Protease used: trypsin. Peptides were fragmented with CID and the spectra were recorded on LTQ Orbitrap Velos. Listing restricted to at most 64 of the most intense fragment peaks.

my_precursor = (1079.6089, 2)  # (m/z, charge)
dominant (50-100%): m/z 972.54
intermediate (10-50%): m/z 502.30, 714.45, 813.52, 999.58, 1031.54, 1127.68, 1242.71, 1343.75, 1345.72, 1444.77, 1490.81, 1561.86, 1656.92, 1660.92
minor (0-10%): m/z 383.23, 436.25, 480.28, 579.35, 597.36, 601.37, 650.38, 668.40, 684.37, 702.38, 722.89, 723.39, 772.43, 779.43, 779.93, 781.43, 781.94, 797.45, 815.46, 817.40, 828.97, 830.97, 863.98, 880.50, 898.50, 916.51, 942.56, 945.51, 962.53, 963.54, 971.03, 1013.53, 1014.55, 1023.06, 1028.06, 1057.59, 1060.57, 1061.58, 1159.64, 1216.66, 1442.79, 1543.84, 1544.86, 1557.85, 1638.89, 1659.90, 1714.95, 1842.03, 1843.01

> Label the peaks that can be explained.
internal PSVV at 383.23, b5-H2O+ at 480.28, y5+ at 502.30, b6-H2O+ at 579.35, b6+ at 597.36, y6+ at 601.37, b7-H2O+ at 650.38, b7+ at 668.40, y7+ at 714.45, b14++ at 722.89, b14++ isotope at 723.39, y15-H2O++ at 772.43, b15++ at 779.43, b15++ isotope at 779.93, y15++ at 781.43, y15++ isotope at 781.94, b8-H2O+ at 797.45, y8+ at 813.52, b8+ at 815.46, b16++ at 828.97, y16++ at 830.97, y17++ at 880.50, b9-H2O+ at 898.50, b9+ at 916.51, y9+ at 942.56, b19-NH3++ at 962.53, y19-H2O++ at 963.54, b19++ at 971.03, y19++ at 972.54, y10+ at 999.58, b10-H2O+ at 1013.53, y20-NH3++ at 1014.55, y20++ at 1023.06, b10+ at 1031.54, y11+ at 1127.68, b11+ at 1159.64, b12+ at 1216.66, y12+ at 1242.71, y13+ at 1343.75, b14+ at 1444.77, y14+ at 1490.81, y15-H2O+ at 1543.84, b15+ at 1557.85, y15+ at 1561.86, b16-H2O+ at 1638.89, b16+ at 1656.92, y16+ at 1660.92

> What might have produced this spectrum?
ITPSVVAFTDKGEVLVGQVAK
Probability correct: 99%
Next best: none